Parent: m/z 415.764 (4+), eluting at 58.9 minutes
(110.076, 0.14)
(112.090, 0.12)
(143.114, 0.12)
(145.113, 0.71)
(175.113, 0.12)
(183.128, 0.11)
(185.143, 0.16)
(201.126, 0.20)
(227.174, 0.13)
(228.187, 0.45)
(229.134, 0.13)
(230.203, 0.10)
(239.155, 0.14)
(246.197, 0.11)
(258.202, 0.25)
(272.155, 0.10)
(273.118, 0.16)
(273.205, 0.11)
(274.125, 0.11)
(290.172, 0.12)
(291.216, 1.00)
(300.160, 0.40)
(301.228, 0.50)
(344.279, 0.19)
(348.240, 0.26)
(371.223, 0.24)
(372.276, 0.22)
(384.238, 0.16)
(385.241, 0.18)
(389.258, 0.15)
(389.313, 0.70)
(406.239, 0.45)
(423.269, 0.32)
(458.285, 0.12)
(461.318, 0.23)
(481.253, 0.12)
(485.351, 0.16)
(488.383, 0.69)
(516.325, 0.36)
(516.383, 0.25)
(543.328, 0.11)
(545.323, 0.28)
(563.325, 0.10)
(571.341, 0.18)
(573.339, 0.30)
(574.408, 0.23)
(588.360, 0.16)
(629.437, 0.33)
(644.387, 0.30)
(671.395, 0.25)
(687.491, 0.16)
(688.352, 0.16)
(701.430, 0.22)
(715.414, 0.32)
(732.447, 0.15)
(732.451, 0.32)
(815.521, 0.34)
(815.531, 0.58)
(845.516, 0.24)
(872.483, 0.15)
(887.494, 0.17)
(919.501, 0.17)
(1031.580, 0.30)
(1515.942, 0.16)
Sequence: (itraq4)-K(itraq4)VLADIAVRDK(itraq4)
Match confidence: 99%
Elemental formula: C66[13C]9H134N19[15N]3O19 | Theoretical neutral mass: 1659.0409 Da | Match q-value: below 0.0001 | Source protein: Large ribosomal subunit protein bL20 (rplT, B5EN54) | Position in protein: 93-103 | Neutral mass: 1659.027 Da | Residues the ladder does not order: K1-V2, A4-D5, A7-R9
Assignments: 291.22 y(1) | 406.24 y(2) | 732.45 y(5) | 845.52 y(6) | 423.27 y(6)^2 | 1031.58 y(8) | 516.38 b(2) | 815.52 b(5) | 273.21 y(1)-H2O | 545.32 y(3)-NH3 | 644.39 y(4)-NH3 | 715.41 y(5)-NH3 | 389.31 a(1) | 488.38 a(2)

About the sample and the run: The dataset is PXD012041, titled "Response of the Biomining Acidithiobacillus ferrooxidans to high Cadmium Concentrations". The sample was prepared from Acidithiobacillus ferrooxidans ATCC 53993. The sample: strain: ATCC 53993; material: cells; itraq mix: control (114), adapted to 100 mM CdSO4 (115), 60 min shock in 75 mM CdSO4 (116). Digestion was done with trypsin. Instrument = TripleTOF 5600.